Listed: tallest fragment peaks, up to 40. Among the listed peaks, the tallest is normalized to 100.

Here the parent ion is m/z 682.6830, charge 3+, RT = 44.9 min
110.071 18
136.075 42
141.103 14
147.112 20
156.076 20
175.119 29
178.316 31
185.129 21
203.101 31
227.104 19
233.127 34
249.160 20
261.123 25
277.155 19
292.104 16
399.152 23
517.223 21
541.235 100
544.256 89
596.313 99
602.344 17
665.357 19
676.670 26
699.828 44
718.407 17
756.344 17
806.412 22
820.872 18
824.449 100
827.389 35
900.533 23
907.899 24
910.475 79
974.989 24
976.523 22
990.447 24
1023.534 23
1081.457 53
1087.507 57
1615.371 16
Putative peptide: PEGDPDREHLSQAVQVIR
ID confidence: 90%
Modified residues: none
Elemental formula: C86H140N28O30
Calculated mass: 2045.0290 Da
Mass error: -0.9 ppm
Matched intensity: 28%
Bonds covered: 7 of 17
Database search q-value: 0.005
Protein match: BY PROTMAP: gi|472587266|gb|EMS24765.1| Rho guanyl-nucleotide exchange factor [Rhodosporidium toruloides NP11] gi|647401193|emb|CDR47273.1| RHTO0S14e01354g1_1 [Rhodosporidium toruloides] (FGENESH: predicted gene_2.555, A0A0K3CAF9)
Position in protein: 782-799
Precursor neutral mass: 2045.027 Da
Order taken from the database: G3-D4, P5-D6, R7-H9, S11-I17
Peak identities:
mz,ion
110.071,H immonium
175.119,y1
227.104,b2
399.152,b4
517.223,b9++
676.670,parent-H2O+++
718.407,y12++
824.449,y14++
900.533,y8
910.475,y16++
974.989,y17++

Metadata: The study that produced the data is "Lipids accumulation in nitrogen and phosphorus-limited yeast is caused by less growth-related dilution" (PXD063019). The study's record names Yarrowia lipolytica and Rhodotorula toruloides. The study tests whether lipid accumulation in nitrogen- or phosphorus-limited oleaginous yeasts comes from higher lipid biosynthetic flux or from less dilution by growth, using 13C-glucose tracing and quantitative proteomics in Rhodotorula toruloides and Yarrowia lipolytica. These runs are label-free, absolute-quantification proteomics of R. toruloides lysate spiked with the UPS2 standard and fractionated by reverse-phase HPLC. Sample conditions: strain: IFO0880; material: cells; method: label-free data-dependent acquisition, Orbitrap Fusion Lumos. Protease used: trypsin. The fragments were produced by HCD.